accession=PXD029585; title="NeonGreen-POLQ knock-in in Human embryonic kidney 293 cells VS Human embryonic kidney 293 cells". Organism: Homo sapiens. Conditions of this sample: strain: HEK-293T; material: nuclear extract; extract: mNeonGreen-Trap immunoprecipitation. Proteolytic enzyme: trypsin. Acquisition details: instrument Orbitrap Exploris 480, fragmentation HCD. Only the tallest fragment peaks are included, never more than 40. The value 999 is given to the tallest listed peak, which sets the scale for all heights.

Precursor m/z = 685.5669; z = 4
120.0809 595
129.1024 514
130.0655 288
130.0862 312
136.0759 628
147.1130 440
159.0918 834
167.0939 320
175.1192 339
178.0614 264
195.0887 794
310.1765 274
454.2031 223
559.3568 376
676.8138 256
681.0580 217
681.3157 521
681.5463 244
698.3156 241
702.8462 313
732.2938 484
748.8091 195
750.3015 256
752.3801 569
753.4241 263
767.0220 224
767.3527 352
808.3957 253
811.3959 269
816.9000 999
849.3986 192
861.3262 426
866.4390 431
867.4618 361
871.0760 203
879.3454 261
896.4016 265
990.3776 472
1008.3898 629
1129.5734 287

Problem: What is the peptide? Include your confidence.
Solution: EEGRYDEEVEVYRHHLEQMYK
Confidence: very high, 99%
Other candidates: none found

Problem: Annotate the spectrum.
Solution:
129.1024  y(1)-H2O
130.0862  y(1)-NH3
136.0759  Imm-Y
147.1130  y(1)
310.1765  y(2)
454.2031  b(4)-H2O
681.0580  parent-H2O++++
681.3157  b(16)+++
698.3156  y(5)
702.8462  y(10)++
732.2938  b(6)-H2O
750.3015  b(6)
752.3801  y(11)++
767.0220  b(18)+++
767.3527  b(18)+++ M+1
808.3957  y(12)-NH3++
811.3959  y(6)
816.9000  y(12)++
866.4390  y(13)++
879.3454  b(7)
896.4016  b(14)++
990.3776  b(8)-H2O
1008.3898  b(8)